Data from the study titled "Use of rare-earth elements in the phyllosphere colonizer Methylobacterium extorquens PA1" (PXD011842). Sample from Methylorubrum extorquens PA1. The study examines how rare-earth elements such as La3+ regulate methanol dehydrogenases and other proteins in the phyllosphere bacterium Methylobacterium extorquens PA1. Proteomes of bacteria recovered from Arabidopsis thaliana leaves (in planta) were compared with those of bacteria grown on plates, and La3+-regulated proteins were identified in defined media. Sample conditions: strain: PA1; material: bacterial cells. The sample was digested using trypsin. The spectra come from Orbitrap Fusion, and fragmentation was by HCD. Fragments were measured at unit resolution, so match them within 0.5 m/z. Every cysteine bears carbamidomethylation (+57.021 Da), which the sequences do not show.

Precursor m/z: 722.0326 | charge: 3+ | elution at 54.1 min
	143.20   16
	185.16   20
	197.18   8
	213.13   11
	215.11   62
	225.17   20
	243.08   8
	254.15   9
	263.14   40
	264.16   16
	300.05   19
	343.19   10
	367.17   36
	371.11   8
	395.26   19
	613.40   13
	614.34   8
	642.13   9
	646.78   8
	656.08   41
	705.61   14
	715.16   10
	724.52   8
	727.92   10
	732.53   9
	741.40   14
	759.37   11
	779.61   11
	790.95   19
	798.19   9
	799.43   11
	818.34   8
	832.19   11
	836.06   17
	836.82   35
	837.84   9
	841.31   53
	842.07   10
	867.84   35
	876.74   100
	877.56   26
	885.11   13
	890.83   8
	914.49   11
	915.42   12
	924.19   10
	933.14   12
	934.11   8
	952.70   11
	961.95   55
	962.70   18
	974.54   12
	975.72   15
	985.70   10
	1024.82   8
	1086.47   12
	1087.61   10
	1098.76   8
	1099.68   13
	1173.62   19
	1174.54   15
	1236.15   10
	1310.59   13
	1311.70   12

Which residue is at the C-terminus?
R, arginine.

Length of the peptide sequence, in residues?
The peptide is 21 residues long.

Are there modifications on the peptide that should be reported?
Negative.

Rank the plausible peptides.
ELGIATVAVHSTADADAMHVR [0.99]

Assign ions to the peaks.
215.11,a2
225.17,b2-H2O
243.08,b2
300.05,b3
395.26,b4-H2O
613.40,y5
656.08,y12++
705.61,y13++
799.43,y7
832.19,y16-H2O++
841.31,y16++
876.74,y17++
914.49,y8
924.19,y18-H2O++
933.14,y18++
952.70,y19-H2O++
961.95,y19++
985.70,y9
1086.47,y10
1087.61,y10 isotope
1173.62,y11
1174.54,y11 isotope
1310.59,y12
1311.70,y12 isotope

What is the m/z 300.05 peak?
You are looking at b3 at m/z 300.05, which corresponds to the first 3 residues (ELG), charge 1+.

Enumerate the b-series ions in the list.
b2 and b3.

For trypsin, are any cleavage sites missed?
Missed cleavages: none.